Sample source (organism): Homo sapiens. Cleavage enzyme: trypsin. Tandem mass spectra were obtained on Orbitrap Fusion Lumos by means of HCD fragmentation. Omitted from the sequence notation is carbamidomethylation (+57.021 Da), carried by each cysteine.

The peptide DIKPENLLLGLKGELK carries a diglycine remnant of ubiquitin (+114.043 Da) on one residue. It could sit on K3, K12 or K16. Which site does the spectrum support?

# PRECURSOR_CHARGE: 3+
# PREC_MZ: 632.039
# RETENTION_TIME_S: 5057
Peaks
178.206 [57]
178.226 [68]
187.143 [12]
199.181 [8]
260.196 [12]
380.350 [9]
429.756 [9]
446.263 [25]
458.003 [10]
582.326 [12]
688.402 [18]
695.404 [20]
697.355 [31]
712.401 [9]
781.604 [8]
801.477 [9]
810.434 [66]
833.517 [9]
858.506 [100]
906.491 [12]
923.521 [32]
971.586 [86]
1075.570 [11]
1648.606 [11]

The site of modification is K12; the peptide is DIKPENLLLGLK(+114.04)GELK. For y2 at 260.196 and y4 at 446.263, K12 gives a match and placement on K16 gives none. The site that agrees with b7 at 810.434, y7 at 858.506 and y8 at 971.586 is K12 and not K3.

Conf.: 99%
Fragment assignments: y2 = 260.196, y4 = 446.263, y5 = 688.402, y6 = 801.477, y7 = 858.506, y7++ = 429.756, y8 = 971.586, b6 = 697.355, b7 = 810.434, b8 = 923.521, y12-NH3++ = 712.401, b8-NH3 = 906.491